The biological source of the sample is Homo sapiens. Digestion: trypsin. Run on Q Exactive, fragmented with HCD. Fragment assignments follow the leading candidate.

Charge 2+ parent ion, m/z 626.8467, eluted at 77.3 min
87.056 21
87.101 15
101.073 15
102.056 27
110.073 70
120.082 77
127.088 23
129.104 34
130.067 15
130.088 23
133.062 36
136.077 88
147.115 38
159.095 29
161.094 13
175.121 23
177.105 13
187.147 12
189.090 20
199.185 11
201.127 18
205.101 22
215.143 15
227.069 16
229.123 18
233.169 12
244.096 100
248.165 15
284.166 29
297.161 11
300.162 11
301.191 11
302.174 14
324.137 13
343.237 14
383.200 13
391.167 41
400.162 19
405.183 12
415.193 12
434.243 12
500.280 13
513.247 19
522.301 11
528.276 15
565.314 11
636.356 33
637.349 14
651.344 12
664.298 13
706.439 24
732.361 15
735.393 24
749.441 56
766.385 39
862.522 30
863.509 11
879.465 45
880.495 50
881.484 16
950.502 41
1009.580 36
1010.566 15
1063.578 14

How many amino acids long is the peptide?
Length: 11 residues.

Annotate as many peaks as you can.
101.073 is Imm-Q; 120.082 is Imm-F; 136.077 is Imm-Y; 175.121 is y1; 227.069 is b2-NH3; 244.096 is b2; 391.167 is b3; 565.314 is y5; 636.356 is y6; 749.441 is y7; 862.522 is y8

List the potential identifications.
DQFIIAYGGLR
Est. probability: 0.99
Looks chimeric with: TSLALDESLFR, charge 2, m/z 626.34; its peaks: 189.090 is b2; 302.174 is b3; 766.385 is y6; 879.465 is y7; 950.502 is y8